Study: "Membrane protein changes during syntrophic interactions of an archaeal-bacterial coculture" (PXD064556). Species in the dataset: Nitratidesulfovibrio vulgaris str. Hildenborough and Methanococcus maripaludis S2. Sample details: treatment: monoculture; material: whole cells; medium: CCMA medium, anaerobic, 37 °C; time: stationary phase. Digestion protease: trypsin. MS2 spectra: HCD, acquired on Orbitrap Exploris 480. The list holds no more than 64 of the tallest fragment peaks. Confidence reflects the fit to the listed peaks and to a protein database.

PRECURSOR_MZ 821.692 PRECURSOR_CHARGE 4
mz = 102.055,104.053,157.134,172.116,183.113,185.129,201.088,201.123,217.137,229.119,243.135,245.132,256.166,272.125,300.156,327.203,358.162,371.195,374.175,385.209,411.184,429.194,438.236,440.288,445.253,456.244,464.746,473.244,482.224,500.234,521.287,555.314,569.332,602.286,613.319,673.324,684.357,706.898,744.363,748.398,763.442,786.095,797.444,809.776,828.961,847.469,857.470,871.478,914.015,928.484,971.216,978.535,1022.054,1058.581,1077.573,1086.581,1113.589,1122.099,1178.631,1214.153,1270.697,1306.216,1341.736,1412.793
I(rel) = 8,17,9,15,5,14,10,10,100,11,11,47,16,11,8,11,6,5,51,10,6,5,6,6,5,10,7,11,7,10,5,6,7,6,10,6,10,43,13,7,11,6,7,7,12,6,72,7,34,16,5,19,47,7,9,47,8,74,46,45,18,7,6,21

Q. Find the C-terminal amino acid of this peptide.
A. K, lysine.

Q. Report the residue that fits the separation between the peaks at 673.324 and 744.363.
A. The spacing of 71.039 matches alanine (A), whose residue mass is 71.037.

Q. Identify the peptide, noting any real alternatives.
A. MLEVEAALALAESELGMIPKEAAEEINRKK
Probability correct: 99%
Alternative assignments: nothing close

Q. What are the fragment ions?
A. 102.055: imm(E) | 104.053: imm(M) | 157.134: internal AL-CO | 185.129: internal AL | 201.088: internal EA | 201.123: internal EV-CO | 217.137: a2 | 229.119: internal EV | 243.135: internal LE | 245.132: b2 | 256.166: internal AAL | 272.125: internal EAA | 300.156: internal VEA | 327.203: internal AALA | 358.162: internal EVE | 371.195: internal VEAA | 374.175: b3 | 385.209: internal EAAL | 445.253: a4 | 473.244: b4 | 521.287: y9-NH3 2+ | 602.286: b5 | 673.324: b6 | 706.898: y12 2+ | 744.363: b7 | 748.398: y20 3+ | 763.442: y13 2+ | 786.095: y21 3+ | 809.776: y22 3+ | 828.961: y14 2+ | 847.469: y23 3+ | 857.470: y15 2+ | 914.015: y16 2+ | 928.484: b9 | 978.535: y17 2+ | 1022.054: y18 2+ | 1077.573: y19-H2O 2+ | 1086.581: y19 2+ | 1113.589: b21 2+ | 1122.099: y20 2+ | 1178.631: y21 2+ | 1214.153: y22 2+ | 1270.697: y23 2+ | 1306.216: y24 2+ | 1341.736: y25 2+ | 1412.793: y12

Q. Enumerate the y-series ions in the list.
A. y12, y13, y14, y15, y16, y17, y18, y19, y20, y21, y22, y23, y24 and y25.